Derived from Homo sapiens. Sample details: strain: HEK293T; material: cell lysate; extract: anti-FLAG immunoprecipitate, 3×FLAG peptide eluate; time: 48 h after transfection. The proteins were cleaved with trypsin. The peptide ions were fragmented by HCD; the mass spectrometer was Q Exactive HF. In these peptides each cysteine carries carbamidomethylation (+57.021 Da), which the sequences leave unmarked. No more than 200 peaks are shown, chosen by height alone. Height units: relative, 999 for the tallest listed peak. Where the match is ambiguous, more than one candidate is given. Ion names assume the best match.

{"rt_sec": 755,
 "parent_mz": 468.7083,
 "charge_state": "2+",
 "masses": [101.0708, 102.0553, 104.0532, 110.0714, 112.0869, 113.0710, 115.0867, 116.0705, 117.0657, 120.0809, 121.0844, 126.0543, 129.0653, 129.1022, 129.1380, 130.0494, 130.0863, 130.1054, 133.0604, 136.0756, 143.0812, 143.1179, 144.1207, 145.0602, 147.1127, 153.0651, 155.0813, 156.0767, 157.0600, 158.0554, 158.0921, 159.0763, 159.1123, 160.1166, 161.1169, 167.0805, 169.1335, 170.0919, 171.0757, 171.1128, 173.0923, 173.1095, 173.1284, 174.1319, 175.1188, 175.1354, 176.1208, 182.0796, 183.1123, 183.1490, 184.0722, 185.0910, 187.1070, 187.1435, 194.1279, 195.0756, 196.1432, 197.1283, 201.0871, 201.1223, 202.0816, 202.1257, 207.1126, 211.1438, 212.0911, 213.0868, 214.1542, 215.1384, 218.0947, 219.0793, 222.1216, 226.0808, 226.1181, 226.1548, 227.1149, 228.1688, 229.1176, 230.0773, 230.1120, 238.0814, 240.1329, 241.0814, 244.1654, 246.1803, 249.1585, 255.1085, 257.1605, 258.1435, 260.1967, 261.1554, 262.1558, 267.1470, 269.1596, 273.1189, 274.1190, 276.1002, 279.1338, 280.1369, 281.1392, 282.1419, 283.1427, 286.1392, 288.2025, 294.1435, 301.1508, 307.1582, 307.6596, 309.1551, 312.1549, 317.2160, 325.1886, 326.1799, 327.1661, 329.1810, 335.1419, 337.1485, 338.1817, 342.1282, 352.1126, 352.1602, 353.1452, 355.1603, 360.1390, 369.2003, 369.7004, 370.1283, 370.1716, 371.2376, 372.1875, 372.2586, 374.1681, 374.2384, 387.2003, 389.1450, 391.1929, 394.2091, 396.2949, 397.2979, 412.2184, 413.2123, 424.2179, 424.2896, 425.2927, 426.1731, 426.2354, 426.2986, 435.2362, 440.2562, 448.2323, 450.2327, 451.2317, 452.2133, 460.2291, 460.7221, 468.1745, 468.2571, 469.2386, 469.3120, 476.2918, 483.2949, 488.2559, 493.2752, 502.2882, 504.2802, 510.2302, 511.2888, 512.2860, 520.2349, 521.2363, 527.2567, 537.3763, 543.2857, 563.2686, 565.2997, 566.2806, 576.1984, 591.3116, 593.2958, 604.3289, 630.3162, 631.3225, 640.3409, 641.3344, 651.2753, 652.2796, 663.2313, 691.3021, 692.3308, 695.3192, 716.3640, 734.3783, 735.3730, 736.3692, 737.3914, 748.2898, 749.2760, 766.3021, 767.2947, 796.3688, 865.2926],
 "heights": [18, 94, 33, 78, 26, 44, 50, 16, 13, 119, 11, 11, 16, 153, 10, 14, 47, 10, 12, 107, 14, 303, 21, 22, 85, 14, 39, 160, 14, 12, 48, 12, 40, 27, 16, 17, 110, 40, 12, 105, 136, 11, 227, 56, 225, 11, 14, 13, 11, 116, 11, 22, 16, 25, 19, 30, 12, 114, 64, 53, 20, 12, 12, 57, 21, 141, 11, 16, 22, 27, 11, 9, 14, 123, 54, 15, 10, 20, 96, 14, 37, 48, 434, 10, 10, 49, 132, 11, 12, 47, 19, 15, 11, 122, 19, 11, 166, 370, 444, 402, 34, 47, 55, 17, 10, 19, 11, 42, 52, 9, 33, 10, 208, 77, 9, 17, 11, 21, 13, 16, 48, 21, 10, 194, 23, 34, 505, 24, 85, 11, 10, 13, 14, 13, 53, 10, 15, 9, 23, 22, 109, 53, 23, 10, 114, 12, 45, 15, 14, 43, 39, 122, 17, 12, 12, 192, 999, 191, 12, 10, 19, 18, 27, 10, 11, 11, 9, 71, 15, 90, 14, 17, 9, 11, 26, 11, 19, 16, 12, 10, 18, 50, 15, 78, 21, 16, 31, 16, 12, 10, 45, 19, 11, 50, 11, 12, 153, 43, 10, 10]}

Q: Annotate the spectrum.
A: [(175.1188, "y1"), (391.1929, "y3"), (520.2349, "y4"), (651.2753, "y5"), (766.3021, "y6"), (171.1128, "b2"), (286.1392, "b3"), (158.0921, "y1-NH3"), (273.1189, "y2-NH3"), (374.1681, "y3-NH3"), (748.2898, "y6-H2O"), (749.2760, "y6-NH3"), (143.1179, "a2"), (258.1435, "a3"), (102.0553, "imm. E"), (104.0532, "imm. M"), (112.0869, "imm. R-NH3"), (144.1207, "a2 isotope"), (176.1208, "y1 isotope"), (521.2363, "y4 isotope"), (652.2796, "y5 isotope")]

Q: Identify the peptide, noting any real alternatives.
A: GLDMETDR
Certainty: very strong